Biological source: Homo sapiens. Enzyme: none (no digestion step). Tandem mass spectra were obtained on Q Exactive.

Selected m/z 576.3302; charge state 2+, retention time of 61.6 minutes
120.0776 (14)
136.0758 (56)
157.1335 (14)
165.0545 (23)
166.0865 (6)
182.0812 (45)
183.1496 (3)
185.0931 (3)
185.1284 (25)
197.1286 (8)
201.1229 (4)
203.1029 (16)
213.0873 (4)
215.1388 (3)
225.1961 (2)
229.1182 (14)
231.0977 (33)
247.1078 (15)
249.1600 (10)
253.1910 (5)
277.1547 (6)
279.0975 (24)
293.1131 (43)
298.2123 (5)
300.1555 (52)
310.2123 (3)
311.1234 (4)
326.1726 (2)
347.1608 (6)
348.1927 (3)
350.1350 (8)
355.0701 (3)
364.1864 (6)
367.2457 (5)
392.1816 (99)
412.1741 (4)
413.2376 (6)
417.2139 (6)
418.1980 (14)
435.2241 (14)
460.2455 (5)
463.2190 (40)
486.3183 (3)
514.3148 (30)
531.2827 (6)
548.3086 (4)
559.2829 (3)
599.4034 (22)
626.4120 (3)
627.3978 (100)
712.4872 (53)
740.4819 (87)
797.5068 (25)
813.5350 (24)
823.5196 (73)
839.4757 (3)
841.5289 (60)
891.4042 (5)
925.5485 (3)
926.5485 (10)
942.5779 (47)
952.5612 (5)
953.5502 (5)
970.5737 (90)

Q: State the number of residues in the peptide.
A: The peptide has 9 residues.

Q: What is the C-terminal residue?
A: Tyrosine, i.e. Y.

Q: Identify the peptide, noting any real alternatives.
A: RPIFIITEY (99%)

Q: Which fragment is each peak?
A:
136.0758: imm(Y)
182.0812: y1
197.1286: internal-IT-H2O
203.1029: internal-TE-CO
213.0873: internal-TE-H2O
215.1388: internal-IT
231.0977: internal-TE
293.1131: y2-H2O
311.1234: y2
367.2457: b3
412.1741: y3
486.3183: a4
514.3148: b4
599.4034: a5
627.3978: b5
712.4872: a6
740.4819: b6
813.5350: a7
823.5196: b7-H2O
841.5289: b7
942.5779: a8
952.5612: b8-H2O
953.5502: b8-NH3
970.5737: b8

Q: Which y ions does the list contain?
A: y1, y2 and y3.

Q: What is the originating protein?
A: Tyrosine-protein kinase BTK (BTK, Q06187), residues 468 to 476.

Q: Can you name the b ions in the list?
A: b3, b4, b5, b6, b7 and b8.

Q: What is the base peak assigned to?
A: Peak m/z 627.3978 -> b5: the first 5 residues (RPIFI), charge 1+.